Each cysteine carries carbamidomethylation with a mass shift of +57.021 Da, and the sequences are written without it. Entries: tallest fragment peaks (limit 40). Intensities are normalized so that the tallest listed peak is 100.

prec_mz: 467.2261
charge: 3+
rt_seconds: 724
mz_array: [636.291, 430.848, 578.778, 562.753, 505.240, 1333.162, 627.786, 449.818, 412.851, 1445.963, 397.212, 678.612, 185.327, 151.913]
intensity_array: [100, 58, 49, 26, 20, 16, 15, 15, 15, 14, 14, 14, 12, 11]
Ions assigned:
| m/z | ion |
|---|---|
| 397.212 | y6++ |
| 505.240 | y8++ |
| 578.778 | y9++ |
| 627.786 | y10-NH3++ |
| 636.291 | y10++ |
Leading candidate: KDFSESRNNRF
Confidence: 90%
Modifications: none; Molecular formula: C59H90N20O20; Calculated mass: 1398.6640 Da; Error: -5.4 ppm; Cleavages seen: 4 of 10; Taxon: Mus musculus; Observed mass: 1398.656 Da; Order not shown by the fragments: S4-E5, S6-F11

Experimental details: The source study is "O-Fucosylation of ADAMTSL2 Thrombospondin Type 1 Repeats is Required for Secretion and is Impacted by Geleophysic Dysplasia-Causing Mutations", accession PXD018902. This one is from Mus musculus. Experimental condition: strain: HEK293T (expression host); material: purified recombinant ADAMTSL2-Myc-6xHis protein. The protease here was chymotrypsin. Acquisition details: instrument Q Exactive, fragmentation HCD.